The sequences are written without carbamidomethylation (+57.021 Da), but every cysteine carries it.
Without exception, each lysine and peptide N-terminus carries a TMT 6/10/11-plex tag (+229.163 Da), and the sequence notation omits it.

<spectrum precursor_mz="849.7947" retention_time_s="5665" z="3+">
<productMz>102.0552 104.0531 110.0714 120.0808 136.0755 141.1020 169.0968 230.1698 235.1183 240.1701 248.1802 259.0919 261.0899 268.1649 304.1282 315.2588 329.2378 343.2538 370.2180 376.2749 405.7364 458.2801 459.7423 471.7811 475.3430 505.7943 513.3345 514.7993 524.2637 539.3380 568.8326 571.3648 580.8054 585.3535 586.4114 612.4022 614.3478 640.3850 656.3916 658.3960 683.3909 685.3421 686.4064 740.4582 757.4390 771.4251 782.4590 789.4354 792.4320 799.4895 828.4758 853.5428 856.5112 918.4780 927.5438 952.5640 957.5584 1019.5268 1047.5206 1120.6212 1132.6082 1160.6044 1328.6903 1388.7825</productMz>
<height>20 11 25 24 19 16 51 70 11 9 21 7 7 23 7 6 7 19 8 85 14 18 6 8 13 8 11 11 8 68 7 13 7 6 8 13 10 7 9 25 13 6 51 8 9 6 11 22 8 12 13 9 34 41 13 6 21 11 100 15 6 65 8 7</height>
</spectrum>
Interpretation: IDLSMEELPAVYTGLFYK (confidence 0.90)
Mods: only the fixed ones
Molecular formula: C114[13C]8H189N21[15N]2O33S
Monoisotopic mass: 2546.3748 Da
Explained intensity: 74%
Bond coverage: 16 of 17
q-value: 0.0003
From protein: Nucleoside diphosphate-linked moiety X motif 6 (Nudt6, Q8CH40)
Location: 279-296
Protein's organism: Mus musculus
Precursor neutral mass: 2546.362 Da
Peak annotations: 376.2749 y1, 539.3380 y2, 686.4064 y3, 799.4895 y4, 856.5112 y5, 957.5584 y6, 1120.6212 y7, 343.2538 b1, 458.2801 b2, 571.3648 b3, 658.3960 b4, 789.4354 b5, 918.4780 b6, 1047.5206 b7, 1160.6044 b8, 1328.6903 b10, 782.4590 y4-NH3, 640.3850 b4-H2O, 771.4251 b5-H2O, 315.2588 a1, 1019.5268 a7, 1132.6082 a8, 141.1020 internal PA-CO, 169.0968 internal PA, 259.0919 internal EE, 261.0899 internal ME, 268.1649 internal PAV, 102.0552 immonium E, 104.0531 immonium M, 120.0808 immonium F, 136.0755 immonium Y, 230.1698 cleaved tag

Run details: The sample was obtained from Mus musculus. The sample: strain: C57BL/6J; material: heart left ventricle. Protease: trypsin. Acquisition: HCD on Q Exactive.